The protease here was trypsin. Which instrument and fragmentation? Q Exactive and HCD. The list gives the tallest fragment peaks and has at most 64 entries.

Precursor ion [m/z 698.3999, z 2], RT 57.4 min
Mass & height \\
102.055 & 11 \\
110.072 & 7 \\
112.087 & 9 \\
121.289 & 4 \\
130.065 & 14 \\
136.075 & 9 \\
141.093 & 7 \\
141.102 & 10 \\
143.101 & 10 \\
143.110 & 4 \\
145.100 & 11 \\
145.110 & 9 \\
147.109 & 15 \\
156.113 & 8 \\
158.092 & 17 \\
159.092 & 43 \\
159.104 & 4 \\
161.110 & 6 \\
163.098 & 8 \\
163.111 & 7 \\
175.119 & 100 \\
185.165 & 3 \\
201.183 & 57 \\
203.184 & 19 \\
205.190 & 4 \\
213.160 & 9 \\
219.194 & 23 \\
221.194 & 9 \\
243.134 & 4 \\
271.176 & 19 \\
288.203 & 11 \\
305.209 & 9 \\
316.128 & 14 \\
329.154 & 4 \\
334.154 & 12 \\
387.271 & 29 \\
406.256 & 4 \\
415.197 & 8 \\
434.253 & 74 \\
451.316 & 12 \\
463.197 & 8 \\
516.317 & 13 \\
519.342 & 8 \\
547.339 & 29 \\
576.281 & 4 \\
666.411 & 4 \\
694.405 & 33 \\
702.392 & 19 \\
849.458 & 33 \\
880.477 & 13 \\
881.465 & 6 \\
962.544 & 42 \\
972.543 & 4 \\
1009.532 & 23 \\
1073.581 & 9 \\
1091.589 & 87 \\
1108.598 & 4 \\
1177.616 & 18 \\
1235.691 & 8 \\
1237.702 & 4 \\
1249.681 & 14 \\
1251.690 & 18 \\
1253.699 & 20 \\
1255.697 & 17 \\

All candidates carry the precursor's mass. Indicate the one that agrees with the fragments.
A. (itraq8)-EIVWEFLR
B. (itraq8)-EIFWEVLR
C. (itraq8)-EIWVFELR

Answer: B
Looking at matched b and y ions, we get 7 for A, 13 for B and 7 for C.

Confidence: 0.99
Explained peaks: {"102.055": "Imm-E", "112.087": "Imm-R-NH3", "158.092": "y1-NH3", "159.092": "Imm-W", "175.119": "y1", "185.165": "int VL-CO", "213.160": "int VL", "271.176": "y2-NH3", "288.203": "y2", "305.209": "whole tag", "316.128": "int WE", "334.154": "int FW", "387.271": "y3", "406.256": "a1", "415.197": "int WEV", "434.253": "b1", "463.197": "int FWE", "516.317": "y4", "519.342": "a2", "547.339": "b2", "576.281": "int IFWE", "666.411": "a3", "694.405": "b3", "702.392": "y5", "849.458": "y6", "880.477": "b4", "962.544": "y7", "1009.532": "b5", "1108.598": "b6"}